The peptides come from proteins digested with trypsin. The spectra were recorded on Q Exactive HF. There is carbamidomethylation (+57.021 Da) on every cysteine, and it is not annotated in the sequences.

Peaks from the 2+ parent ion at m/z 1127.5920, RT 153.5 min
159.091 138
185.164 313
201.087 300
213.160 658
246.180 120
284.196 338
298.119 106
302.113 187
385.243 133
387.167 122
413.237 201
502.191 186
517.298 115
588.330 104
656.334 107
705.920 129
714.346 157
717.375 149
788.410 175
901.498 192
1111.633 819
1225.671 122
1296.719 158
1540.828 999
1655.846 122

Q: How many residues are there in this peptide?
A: Peptide length = 21 residues.

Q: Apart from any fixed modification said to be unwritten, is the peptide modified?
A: No modifications to list.

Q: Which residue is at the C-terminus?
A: It is lysine (K).

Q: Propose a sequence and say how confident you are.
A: VIAEWDPFANPILAEADGVVK - confident

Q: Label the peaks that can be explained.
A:
159.091,immonium W
185.164,a2
201.087,internal-AE
213.160,b2
246.180,y2
284.196,b3
302.113,internal-WD
385.243,y4-17
387.167,internal-AEW
413.237,b4
502.191,internal-AEWD
517.298,y5
588.330,y6
714.346,b6
717.375,y7
788.410,y8
901.498,y9
1111.633,y11
1225.671,y12
1296.719,y13
1540.828,y15
1655.846,y16

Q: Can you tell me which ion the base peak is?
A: m/z 1540.828 corresponds to y15, i.e. the last 15 residues (PFANPILAEADGVVK), charge 1+.

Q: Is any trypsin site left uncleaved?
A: The peptide contains none.

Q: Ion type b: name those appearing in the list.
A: b2, b3, b4 and b6.